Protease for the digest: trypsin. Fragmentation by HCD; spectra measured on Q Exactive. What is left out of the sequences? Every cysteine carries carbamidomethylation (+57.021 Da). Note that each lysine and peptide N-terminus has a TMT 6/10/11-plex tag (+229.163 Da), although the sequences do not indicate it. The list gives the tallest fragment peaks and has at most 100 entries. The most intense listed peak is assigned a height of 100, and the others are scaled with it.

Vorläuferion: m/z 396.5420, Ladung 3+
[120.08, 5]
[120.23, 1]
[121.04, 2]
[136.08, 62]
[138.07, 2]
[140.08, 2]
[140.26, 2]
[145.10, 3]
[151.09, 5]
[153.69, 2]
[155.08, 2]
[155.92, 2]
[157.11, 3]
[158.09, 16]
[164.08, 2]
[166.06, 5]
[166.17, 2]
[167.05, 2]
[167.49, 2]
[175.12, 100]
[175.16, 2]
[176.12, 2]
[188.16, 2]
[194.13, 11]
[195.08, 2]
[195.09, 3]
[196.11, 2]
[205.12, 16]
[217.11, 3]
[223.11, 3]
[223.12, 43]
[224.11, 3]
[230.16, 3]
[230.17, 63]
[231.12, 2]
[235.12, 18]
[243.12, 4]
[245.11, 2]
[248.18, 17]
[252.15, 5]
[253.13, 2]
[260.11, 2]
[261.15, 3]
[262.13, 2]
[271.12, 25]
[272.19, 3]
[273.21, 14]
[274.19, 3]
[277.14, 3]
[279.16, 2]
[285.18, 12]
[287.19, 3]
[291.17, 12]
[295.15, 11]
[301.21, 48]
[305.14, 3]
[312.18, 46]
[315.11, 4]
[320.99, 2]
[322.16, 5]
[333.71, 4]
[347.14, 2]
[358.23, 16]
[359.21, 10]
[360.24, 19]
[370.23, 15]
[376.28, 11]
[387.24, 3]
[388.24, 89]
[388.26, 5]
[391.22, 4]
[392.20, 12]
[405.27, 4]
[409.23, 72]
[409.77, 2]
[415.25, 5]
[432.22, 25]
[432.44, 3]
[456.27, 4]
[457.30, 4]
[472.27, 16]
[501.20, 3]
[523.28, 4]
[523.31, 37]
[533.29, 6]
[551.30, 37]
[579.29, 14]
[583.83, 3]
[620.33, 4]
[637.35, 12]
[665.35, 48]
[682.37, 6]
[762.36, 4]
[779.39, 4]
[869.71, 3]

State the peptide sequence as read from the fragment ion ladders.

Neutral precursor mass: 1186.604 Da, from m/z 396.5420 at charge 3+.

Reading the y ions from the C-terminus, with water plus a proton (19.018) as the start:
y1 175.12: +156.10 = R
y2 312.18: +137.06 = H
y3 409.23: +97.05 = P
y4 523.28: +114.05 = N
Difference between MH+ and the last y ion: 664.33 = a gap, not read here

b series read N-terminus first; origin at a proton (1.007):
b1 301.21: +300.20 = A with the terminal +229.16
b2 388.24: +87.03 = S
b3 551.30: +163.06 = Y
b4 665.35: +114.05 = N
b5 779.39: +114.04 = N
Difference between MH+ less water and the last b ion: 390.21 = a gap, not read here

The match is the peptide ASYNNPHR. Its calculated mass is 1186.605 Da.

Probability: 99%
What each peak is:
mz,ion
136.08,Imm-Y
157.11,y1-H2O+
158.09,y1-NH3+
175.12,y1+
205.12,y3++
230.17,intact tag
235.12,PH internal
273.21,a1+
295.15,y2-NH3+
301.21,b1+
312.18,y2+
360.24,a2+
370.23,b2-H2O+
388.24,b2+
391.22,y3-H2O+
392.20,y3-NH3+
409.23,y3+
523.28,y4+
523.31,a3+
533.29,b3-H2O+
551.30,b3+
637.35,a4+
665.35,b4+
762.36,b5-NH3+
779.39,b5+